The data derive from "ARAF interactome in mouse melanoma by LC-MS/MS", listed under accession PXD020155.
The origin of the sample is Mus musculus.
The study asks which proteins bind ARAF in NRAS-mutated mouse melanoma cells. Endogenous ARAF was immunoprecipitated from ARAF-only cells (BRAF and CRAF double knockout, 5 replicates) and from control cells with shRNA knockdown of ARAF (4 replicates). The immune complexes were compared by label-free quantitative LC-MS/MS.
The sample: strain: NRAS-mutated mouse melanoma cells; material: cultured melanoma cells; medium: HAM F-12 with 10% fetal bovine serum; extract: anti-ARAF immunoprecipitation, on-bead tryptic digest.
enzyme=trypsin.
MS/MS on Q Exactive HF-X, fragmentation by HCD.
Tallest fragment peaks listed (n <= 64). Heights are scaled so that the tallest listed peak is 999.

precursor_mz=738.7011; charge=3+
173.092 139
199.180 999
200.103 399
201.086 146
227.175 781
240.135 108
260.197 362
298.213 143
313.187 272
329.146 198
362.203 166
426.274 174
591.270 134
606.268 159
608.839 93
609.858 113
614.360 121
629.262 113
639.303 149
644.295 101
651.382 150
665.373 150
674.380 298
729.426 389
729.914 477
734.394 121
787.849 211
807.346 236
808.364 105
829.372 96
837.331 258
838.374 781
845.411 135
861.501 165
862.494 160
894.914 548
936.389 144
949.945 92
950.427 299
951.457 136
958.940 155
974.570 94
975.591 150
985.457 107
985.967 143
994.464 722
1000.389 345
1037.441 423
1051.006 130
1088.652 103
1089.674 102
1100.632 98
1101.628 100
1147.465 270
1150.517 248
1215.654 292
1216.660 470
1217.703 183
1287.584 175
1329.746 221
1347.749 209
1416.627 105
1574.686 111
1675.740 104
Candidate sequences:
- ILAQITGTEHLTESENDNTK [99%]
Calculated mass: 2213.0812 Da; Precursor error: +0.1 ppm; Intensity explained: 55%; Cleavages seen: 14 of 19; Stretches of unproven order: G7-T8, S14-E15, N16-D17, N18-K20
Fragment annotation: 173.092 (y3-NH3++) | 199.180 (a2+) | 200.103 (AQ internal) | 227.175 (b2+) | 298.213 (b3+) | 313.187 (LAQ internal) | 362.203 (y3+) | 426.274 (b4+) | 591.270 (y5+) | 644.295 (y11++) | 787.849 (y14++) | 807.346 (y7+) | 829.372 (y15-H2O++) | 838.374 (y15++) | 894.914 (y16++) | 936.389 (y8+) | 949.945 (y17-H2O++) | 950.427 (y17-NH3++) | 958.940 (y17++) | 985.457 (y18-H2O++) | 985.967 (y18-H2O++ 13C) | 994.464 (y18++) | 1037.441 (y9+) | 1051.006 (y19++) | 1150.517 (y10+) | 1287.584 (y11+) | 1416.627 (y12+) | 1574.686 (y14+) | 1675.740 (y15+)